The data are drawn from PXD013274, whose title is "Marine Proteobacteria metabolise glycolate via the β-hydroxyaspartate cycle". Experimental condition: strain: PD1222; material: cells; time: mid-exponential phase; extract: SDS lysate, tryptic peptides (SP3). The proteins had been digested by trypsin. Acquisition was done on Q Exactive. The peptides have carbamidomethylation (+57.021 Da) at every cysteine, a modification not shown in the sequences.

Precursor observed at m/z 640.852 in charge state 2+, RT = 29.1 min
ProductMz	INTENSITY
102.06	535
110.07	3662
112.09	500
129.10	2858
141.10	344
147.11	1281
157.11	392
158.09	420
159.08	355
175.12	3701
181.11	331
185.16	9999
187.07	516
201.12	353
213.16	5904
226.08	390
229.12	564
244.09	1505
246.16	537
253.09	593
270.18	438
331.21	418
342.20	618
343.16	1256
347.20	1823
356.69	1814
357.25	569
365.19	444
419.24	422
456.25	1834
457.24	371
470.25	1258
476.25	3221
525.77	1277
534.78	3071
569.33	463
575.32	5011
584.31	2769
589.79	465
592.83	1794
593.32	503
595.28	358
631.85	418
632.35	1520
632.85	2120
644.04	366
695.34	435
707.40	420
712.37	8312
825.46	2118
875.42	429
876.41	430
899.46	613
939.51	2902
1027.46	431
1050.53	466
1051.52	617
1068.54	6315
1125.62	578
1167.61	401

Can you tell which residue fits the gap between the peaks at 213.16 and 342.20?
The gap comes to 129.04. The residue that fits is glutamate (E), residue mass 129.04.

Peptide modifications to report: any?
No modifications to list.

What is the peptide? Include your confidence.
IVENLHVETAR - 0.99

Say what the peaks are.
102.06  immonium E
110.07  immonium H
112.09  immonium R-NH3
157.11  y1-H2O+
158.09  y1-NH3+
175.12  y1+
185.16  a2+
201.12  VE-CO internal
213.16  b2+
226.08  EN-H2O internal
229.12  VE internal
244.09  EN internal
246.16  y2+
342.20  b3+
343.16  VEN internal
347.20  y3+
356.69  y6++
365.19  NLH internal
456.25  b4+
470.25  y8++
476.25  y4+
525.77  y9-H2O++
534.78  y9++
569.33  b5+
575.32  y5+
584.31  y10++
631.85  precursor-H2O++
695.34  y6-NH3+
712.37  y6+
825.46  y7+
939.51  y8+
1050.53  y9-H2O+
1051.52  y9-NH3+
1068.54  y9+
1167.61  y10+

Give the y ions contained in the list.
y1, y2, y3, y4, y5, y6, y7, y8, y9 and y10.

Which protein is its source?
Citryl-CoA lyase (Pden_0563, A1AZI1), residues 255 to 265.

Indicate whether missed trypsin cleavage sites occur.
Zero.